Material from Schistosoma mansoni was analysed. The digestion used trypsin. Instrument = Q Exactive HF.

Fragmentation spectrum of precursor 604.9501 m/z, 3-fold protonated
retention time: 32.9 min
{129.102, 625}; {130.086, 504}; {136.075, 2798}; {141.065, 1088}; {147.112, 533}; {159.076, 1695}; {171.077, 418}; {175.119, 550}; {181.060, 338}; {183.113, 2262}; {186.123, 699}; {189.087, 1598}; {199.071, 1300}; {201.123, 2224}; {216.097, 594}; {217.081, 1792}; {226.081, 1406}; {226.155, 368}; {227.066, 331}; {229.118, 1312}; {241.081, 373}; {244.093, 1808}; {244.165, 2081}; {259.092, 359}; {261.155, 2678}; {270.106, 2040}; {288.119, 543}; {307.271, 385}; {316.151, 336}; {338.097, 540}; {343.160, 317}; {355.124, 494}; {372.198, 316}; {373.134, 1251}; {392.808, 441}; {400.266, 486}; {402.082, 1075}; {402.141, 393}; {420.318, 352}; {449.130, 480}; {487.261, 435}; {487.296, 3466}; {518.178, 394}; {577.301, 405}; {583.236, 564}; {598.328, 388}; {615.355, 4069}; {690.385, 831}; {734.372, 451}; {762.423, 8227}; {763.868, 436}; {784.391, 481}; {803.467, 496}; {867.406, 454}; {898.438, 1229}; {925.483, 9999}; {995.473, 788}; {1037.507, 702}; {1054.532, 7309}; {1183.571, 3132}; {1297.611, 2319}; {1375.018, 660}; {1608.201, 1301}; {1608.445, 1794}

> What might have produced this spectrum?
1. ASEVENEEYFQSRPK - 99%

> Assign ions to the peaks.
[(147.112, "y1"), (244.165, "y2"), (400.266, "y3"), (487.296, "y4"), (615.355, "y5"), (762.423, "y6"), (925.483, "y7"), (1054.532, "y8"), (1183.571, "y9"), (1297.611, "y10"), (159.076, "b2"), (288.119, "b3"), (129.102, "y1-H2O"), (130.086, "y1-NH3"), (226.155, "y2-H2O"), (598.328, "y5-NH3"), (1037.507, "y8-NH3"), (141.065, "b2-H2O"), (270.106, "b3-H2O"), (189.087, "int. SE-CO"), (199.071, "int. SE-H2O"), (201.123, "int. EV-CO"), (216.097, "int. QS"), (217.081, "int. SE"), (226.081, "int. EN-H2O"), (229.118, "int. EV"), (241.081, "int. EE-H2O"), (244.093, "int. EN"), (259.092, "int. EE"), (316.151, "int. SEV"), (343.160, "int. VEN"), (355.124, "int. ENE-H2O"), (372.198, "int. QSR"), (373.134, "int. ENE"), (136.075, "Imm-Y")]

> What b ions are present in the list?
b2 and b3.